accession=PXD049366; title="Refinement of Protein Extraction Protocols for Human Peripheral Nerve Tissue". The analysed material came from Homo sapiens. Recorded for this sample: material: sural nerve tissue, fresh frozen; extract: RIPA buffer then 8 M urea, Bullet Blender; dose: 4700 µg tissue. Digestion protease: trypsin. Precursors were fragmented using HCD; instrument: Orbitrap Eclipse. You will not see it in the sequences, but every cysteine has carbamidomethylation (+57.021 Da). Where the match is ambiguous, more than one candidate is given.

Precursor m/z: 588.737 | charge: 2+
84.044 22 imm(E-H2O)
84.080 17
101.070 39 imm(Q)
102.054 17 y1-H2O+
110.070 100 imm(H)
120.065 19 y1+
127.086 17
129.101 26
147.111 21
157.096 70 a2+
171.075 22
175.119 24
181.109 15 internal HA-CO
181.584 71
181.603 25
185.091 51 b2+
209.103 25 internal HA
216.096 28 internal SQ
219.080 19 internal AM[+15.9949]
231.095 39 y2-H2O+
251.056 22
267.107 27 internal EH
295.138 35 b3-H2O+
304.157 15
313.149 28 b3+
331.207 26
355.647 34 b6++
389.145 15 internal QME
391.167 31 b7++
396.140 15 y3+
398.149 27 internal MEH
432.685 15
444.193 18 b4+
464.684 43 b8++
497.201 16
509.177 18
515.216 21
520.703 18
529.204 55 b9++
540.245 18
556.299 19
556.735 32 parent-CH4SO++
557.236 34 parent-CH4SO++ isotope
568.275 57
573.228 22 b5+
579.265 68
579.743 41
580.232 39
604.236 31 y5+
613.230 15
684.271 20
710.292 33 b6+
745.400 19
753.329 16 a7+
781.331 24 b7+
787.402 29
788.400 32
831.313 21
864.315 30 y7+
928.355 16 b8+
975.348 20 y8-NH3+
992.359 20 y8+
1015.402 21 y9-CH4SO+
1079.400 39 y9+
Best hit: PSQMEHAM[+15.9949]ET
Confidence: 99%
Matched intensity: 60%; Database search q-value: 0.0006; Protein: Protein S100-A10 (S100A10, P60903); Protein positions: 2-11; Observed mass: 1175.459 Da; Specificity: one end was not made by the enzyme; Order not shown by the fragments: none